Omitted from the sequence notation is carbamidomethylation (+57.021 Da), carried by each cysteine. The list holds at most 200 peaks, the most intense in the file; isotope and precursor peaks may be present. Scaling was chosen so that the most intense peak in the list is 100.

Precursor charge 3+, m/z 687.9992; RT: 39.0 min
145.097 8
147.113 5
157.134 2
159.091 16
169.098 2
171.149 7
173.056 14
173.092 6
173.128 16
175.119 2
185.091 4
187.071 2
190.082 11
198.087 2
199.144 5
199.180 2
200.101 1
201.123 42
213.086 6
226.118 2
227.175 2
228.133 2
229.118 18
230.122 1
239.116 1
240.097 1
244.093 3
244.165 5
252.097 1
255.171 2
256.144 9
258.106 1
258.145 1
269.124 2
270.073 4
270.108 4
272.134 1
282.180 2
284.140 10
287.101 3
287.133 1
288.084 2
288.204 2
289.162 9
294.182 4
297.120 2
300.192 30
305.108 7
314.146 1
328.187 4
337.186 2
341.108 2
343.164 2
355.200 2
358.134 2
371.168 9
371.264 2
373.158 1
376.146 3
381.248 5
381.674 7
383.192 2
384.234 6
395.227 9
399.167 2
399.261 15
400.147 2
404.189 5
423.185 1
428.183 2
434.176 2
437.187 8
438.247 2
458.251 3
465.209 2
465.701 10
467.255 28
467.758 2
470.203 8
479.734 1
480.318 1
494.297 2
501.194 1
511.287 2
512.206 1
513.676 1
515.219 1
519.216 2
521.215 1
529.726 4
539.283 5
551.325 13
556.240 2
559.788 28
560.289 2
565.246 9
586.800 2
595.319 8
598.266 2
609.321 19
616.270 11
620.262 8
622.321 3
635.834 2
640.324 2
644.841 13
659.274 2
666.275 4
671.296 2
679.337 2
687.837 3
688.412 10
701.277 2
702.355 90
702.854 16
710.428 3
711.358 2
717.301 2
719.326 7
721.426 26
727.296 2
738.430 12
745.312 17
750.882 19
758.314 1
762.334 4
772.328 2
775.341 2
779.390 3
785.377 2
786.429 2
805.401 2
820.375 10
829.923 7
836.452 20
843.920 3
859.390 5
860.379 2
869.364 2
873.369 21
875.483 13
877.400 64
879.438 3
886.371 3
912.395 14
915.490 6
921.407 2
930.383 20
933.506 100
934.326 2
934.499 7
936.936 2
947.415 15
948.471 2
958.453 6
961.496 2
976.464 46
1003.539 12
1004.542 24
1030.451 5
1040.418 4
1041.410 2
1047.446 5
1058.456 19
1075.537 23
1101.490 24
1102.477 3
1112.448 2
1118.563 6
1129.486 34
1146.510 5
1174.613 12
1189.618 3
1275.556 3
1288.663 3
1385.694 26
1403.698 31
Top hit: TADRGDEQGQAPDGLGVTFK
Confidence: confident
Modifications: none; Elemental formula: C86H136N26O33; Precursor mass error: -0.3 ppm; Explained intensity: 35%; Protein: Fe2OG dioxygenase domain-containing protein (SMACR_05290, A0A8S8ZKN9); Protein's organism: Sordaria macrospora; Neutral mass: 2060.976 Da
Peak assignments:
ion	m/z
a2	145.097
y1	147.113
b2	173.092
internal GLG	228.133
internal GVT	258.145
b3-H2O	270.108
y2	294.182
internal QGQ	314.146
internal DGLG	343.164
b7(2+)	373.158
internal PDGL	383.192
y3	395.227
b8-H2O(2+)	428.183
b8(2+)	437.187
y9-H2O(2+)	458.251
b9(2+)	465.701
y9(2+)	467.255
y9(2+) 13C	467.758
y4	494.297
b10-NH3(2+)	521.215
b10(2+)	529.726
internal PDGLGV	539.283
y5	551.325
b11-H2O(2+)	556.240
b11(2+)	565.246
y12-NH3(2+)	586.800
y12(2+)	595.319
b6-H2O	598.266
b6	616.270
b13(2+)	671.296
y7	721.426
b7-H2O	727.296
b7	745.312
y8	836.452
b8	873.369
y17-NH3(2+)	879.438
b9-H2O	912.395
y9-H2O	915.490
b9	930.383
y9	933.506
y18-NH3(2+)	936.936
b19(2+)	958.453
y10	1004.542
a10	1030.451
b10	1058.456
a11	1101.490
b11-NH3	1112.448
b11	1129.486
y12	1189.618
Another precursor seems to contribute: TVVVVGTVTDDNR (2+, m/z 687.86): y1 175.119, b2 201.123, y2 289.162, b3 300.192, b4 399.261, y3 404.189, y4 519.216, y5 620.262, y7 820.375, y8 877.400, y9 976.464, y10 1075.537, y11 1174.613

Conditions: The sample comes from Sordaria macrospora. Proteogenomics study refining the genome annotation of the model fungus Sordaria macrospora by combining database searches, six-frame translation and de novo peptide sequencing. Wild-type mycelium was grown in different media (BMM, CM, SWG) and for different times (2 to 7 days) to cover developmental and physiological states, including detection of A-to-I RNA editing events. Sample details: strain: R19027 (wild type); genotype: wild type; genome: PRJNA391581; material: mycelium; time: 7 days; medium: BMM liquid medium; method: trypsin digestion, pH 8. Digestion was done with trypsin.